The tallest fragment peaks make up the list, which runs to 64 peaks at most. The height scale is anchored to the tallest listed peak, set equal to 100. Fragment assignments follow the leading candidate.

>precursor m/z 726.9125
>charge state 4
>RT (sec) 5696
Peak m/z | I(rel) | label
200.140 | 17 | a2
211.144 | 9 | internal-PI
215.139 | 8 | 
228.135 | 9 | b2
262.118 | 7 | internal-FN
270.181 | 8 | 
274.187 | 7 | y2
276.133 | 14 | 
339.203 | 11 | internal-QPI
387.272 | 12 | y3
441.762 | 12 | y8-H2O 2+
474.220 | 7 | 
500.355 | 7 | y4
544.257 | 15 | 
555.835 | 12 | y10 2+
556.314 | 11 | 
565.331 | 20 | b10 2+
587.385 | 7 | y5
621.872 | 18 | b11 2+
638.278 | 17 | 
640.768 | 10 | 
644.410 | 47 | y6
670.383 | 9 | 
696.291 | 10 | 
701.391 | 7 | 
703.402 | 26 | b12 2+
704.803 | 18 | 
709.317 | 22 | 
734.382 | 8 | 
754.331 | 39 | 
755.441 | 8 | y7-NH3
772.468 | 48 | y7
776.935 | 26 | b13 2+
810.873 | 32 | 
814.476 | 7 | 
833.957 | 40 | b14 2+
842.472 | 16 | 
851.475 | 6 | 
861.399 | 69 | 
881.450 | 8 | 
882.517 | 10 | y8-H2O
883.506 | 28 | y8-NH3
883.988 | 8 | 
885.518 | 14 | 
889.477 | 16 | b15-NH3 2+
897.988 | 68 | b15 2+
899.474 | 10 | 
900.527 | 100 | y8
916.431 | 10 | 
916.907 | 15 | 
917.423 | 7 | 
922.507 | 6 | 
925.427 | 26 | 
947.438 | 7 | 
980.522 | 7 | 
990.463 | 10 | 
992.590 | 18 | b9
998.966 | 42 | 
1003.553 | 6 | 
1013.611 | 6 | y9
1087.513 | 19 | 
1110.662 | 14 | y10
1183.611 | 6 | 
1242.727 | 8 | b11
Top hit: NLVRPGELIHLYFNQPIQQGSLLVR (very high)
Mass error: +2.6 ppm
Intensity explained: 53%
Cleavages seen: 16 of 24
From protein: Lipoprotein (MXAN_0522, Q1DEY2)
Protein positions: 292-316
Neutral mass: 2903.621 Da
Residues whose order the peaks leave open: N1-L2, V3-I9, V24-R25

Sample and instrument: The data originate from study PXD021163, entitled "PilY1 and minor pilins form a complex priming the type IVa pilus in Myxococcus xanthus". Sampled organism(s): Myxococcus xanthus DK 1622. Experimental condition: strain: DK1622 derivative. The digesting enzyme was trypsin. Run on Q Exactive.